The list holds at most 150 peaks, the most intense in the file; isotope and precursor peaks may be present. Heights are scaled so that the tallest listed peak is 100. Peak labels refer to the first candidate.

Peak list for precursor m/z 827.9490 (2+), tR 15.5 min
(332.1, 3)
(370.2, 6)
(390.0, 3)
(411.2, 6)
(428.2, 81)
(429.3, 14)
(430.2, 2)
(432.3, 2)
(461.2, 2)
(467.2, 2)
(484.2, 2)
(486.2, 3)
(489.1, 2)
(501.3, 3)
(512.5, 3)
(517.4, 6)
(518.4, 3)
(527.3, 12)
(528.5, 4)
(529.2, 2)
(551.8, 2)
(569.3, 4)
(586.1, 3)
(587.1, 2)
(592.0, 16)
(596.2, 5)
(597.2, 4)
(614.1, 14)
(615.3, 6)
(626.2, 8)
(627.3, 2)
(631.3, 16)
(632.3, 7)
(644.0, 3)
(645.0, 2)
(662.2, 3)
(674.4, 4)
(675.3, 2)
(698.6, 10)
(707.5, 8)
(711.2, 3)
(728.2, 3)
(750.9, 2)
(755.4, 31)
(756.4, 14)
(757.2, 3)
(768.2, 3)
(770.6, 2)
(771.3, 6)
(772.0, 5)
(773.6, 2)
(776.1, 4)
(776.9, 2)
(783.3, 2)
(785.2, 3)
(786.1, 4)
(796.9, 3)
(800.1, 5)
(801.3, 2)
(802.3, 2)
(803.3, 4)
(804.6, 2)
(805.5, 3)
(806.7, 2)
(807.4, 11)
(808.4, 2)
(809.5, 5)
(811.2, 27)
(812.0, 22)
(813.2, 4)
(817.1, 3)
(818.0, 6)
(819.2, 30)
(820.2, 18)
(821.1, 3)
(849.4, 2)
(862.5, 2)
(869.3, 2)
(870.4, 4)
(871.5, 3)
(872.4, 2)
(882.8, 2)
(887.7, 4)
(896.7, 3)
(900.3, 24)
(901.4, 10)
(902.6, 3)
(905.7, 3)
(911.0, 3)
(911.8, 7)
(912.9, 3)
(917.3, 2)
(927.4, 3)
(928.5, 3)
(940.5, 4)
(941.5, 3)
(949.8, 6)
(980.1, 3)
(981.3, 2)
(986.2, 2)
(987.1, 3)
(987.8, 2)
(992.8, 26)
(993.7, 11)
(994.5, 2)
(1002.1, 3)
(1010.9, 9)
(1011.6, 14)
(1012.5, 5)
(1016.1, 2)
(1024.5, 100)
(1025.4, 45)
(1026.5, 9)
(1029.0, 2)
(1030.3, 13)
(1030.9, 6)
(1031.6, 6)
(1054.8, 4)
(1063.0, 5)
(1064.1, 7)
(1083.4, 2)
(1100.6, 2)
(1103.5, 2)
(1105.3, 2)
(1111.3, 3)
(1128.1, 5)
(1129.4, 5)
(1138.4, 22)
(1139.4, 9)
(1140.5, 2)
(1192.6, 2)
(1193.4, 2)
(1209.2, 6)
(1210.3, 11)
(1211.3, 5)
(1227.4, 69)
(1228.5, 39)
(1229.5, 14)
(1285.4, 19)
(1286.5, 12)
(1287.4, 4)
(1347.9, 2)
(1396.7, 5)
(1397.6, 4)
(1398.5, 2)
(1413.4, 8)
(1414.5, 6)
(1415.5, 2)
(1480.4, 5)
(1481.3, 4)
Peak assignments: b3 370.2; y4 428.2; y4 isotope 429.3; y5 527.3; y5 isotope 528.5; y6 626.2; y6 isotope 627.3; b5 631.3; b5 isotope 632.3; b6 728.2; y7 755.4; y7 isotope 756.4; precursor-H2O²⁺ 819.2; y8 870.4; b8 900.3; b8 isotope 901.4; y9 927.4; y10 1024.5; y10 isotope 1025.4; y11 1138.4; y11 isotope 1139.4; b11 1227.4; b11 isotope 1228.5; y13-NH3 1396.7; y13-NH3 isotope 1397.6
Sequence: LKQFNPGDEVVPGVR, almost certain
Mods: none

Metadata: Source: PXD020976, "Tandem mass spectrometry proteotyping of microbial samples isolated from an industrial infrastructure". The proteins were cleaved with trypsin. Spectra from LTQ Orbitrap. Expect fragment mass errors of up to 0.5 m/z.